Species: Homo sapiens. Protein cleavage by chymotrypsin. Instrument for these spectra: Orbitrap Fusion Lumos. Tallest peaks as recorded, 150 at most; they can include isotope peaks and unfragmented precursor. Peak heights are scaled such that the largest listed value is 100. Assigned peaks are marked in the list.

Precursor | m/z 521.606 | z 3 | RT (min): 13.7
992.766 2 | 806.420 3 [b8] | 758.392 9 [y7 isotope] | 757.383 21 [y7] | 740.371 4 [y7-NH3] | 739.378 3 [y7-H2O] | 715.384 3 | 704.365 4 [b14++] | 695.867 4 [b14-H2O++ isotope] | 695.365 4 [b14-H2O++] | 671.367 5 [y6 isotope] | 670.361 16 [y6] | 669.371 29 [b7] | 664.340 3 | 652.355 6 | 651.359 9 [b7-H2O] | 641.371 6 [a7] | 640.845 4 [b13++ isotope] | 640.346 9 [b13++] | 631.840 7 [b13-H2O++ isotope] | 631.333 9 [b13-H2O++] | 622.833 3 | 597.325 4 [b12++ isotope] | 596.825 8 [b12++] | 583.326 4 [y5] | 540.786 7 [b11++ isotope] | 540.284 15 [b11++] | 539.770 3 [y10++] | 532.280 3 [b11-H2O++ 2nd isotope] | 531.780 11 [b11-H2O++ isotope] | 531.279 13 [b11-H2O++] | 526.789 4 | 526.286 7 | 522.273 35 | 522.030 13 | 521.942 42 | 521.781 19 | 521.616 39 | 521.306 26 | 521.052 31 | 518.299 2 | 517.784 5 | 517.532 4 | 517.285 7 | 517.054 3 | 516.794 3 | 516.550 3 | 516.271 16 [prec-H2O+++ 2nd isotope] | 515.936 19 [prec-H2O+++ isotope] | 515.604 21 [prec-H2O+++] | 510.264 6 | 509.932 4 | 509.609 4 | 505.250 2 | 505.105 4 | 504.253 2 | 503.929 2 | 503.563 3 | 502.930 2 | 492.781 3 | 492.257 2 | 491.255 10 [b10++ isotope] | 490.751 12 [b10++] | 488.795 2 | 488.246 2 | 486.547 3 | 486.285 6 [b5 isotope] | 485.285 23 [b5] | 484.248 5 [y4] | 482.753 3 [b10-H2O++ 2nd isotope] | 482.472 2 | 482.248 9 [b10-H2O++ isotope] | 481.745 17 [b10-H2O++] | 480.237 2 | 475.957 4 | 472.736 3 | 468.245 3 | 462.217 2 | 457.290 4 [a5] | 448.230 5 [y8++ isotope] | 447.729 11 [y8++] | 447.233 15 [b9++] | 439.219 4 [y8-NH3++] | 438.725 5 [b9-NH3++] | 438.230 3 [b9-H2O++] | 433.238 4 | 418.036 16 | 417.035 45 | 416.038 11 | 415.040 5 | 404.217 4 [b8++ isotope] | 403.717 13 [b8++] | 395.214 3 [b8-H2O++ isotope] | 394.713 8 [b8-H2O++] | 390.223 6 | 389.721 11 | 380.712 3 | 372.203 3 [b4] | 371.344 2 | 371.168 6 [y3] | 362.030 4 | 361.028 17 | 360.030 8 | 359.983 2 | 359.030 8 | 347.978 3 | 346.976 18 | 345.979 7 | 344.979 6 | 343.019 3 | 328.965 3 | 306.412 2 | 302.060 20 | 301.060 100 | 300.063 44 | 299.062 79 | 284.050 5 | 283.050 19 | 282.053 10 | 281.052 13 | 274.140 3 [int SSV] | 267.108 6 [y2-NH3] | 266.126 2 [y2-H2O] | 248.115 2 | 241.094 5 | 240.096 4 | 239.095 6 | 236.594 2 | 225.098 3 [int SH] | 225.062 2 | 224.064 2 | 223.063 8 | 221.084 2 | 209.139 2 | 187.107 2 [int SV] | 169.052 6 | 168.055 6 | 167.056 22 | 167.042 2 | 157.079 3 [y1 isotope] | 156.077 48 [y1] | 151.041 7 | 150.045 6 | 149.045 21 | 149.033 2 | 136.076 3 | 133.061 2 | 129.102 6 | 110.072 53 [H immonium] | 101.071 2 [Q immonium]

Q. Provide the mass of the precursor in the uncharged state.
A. 1561.796 Da, found by subtracting 1.00728 from the m/z and multiplying the difference by 3.

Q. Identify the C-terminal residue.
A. Histidine, symbol H.

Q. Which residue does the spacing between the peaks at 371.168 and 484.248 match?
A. With a residue mass of 113.084, leucine or isoleucine (L/I) matches the gap of 113.080.

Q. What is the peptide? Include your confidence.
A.
  RSAGLPSHSSVISQH (99%)

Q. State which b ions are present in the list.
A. b4, b5, b7, b8, b9, b10, b11, b12, b13 and b14.